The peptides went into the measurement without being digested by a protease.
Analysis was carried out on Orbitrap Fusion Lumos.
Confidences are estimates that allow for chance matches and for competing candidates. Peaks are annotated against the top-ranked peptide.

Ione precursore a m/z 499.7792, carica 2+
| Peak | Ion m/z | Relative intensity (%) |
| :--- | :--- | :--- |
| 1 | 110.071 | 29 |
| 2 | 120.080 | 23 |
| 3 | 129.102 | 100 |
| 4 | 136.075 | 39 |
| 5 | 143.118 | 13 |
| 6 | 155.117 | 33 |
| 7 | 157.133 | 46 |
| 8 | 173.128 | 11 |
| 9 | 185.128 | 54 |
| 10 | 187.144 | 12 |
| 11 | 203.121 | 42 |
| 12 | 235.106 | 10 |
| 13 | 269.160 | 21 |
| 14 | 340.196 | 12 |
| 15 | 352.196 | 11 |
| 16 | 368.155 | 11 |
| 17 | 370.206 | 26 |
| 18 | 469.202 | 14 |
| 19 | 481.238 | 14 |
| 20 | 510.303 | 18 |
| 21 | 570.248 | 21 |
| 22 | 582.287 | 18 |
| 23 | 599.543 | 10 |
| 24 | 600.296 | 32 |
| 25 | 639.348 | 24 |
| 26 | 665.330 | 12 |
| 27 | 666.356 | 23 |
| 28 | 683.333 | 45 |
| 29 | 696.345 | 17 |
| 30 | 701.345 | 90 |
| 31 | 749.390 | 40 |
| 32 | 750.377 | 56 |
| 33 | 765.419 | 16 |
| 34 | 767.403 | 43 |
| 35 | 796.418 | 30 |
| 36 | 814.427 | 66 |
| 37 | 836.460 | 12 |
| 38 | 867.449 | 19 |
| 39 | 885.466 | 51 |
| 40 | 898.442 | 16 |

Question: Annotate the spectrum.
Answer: 370.21 y3+, 600.30 y5+, 701.35 y6+, 814.43 y7+, 885.47 y8+, 185.13 b2+, 867.45 b8+, 352.20 y3-H2O+, 481.24 y4-H2O+, 582.29 y5-H2O+, 683.33 y6-H2O+, 796.42 y7-H2O+, 157.13 a2+, 368.16 int. TEH, 469.20 int. TTEH, 110.07 immonium H

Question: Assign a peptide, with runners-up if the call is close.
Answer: {"LAITTEHTL": "99%"}

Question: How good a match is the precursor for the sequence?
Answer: Calc. m/z 499.7795, error -0.6 ppm.